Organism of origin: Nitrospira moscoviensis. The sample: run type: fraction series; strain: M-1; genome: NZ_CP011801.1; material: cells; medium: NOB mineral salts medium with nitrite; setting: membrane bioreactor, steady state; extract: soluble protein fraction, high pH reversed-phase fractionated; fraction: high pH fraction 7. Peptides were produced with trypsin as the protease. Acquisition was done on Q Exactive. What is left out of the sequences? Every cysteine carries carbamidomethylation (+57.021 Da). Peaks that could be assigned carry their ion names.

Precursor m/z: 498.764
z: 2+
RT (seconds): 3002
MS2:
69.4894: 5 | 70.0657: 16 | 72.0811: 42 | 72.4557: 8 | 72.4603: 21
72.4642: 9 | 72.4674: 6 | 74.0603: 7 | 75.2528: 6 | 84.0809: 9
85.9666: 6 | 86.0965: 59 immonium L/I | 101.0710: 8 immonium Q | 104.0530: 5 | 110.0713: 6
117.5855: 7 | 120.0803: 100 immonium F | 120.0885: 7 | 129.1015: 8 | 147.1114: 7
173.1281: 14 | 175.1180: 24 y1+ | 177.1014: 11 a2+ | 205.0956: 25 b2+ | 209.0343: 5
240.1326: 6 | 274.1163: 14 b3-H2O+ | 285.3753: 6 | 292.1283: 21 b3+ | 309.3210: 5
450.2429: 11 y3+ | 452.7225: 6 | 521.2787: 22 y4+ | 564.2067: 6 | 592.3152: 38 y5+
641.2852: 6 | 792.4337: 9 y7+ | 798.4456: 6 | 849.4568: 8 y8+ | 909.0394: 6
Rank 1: FGSLAAFQR
ID confidence: very high
Modifications: none | Share of listed intensity explained: 59% | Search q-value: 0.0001 | Taxon: Nitrospira moscoviensis | Observed mass: 995.513 Da